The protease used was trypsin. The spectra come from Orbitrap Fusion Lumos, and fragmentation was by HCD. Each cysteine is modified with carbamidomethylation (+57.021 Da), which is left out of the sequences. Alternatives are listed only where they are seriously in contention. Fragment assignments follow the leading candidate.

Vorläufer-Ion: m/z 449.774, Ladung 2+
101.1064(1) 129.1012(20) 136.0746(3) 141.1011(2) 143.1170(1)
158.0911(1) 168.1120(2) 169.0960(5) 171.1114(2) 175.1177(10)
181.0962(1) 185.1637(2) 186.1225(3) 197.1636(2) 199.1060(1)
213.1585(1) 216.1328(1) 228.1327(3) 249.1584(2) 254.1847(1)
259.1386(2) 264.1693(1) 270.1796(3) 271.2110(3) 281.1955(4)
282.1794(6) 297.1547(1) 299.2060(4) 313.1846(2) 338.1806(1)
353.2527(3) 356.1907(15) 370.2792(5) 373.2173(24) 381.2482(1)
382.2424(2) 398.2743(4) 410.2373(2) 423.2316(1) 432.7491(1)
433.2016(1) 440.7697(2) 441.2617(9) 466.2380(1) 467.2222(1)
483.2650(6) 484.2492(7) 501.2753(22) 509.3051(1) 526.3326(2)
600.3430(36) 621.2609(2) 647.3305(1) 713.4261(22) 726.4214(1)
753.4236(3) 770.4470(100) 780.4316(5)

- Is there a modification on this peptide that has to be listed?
  None to report.

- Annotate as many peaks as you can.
  175.1177: y1
373.2173: y3
501.2753: y4
600.3430: y5
713.4261: y6
770.4470: y7
186.1225: b2
299.2060: b3
398.2743: b4
526.3326: b5
158.0911: y1-NH3
259.1386: y2-NH3
356.1907: y3-NH3
483.2650: y4-H2O
484.2492: y4-NH3
753.4236: y7-NH3
168.1120: b2-H2O
169.0960: b2-NH3
281.1955: b3-H2O
282.1794: b3-NH3
381.2482: b4-NH3
509.3051: b5-NH3
101.1064: a1
271.2110: a3
370.2792: a4
440.7697: prec-H2O 2+
441.2617: prec-NH3 2+
143.1170: int GL-CO
171.1114: int GL
181.0962: int PT-H2O
185.1637: int LV-CO
199.1060: int PT
213.1585: int LV
228.1327: int VQ
270.1796: int GLV

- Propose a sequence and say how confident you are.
  #1 KGLVQPTR: 0.99

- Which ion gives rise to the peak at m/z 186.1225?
  m/z 186.1225 = b2; the first 2 residues (KG), charge 1+.

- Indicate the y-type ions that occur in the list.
  y1, y3, y4, y5, y6 and y7.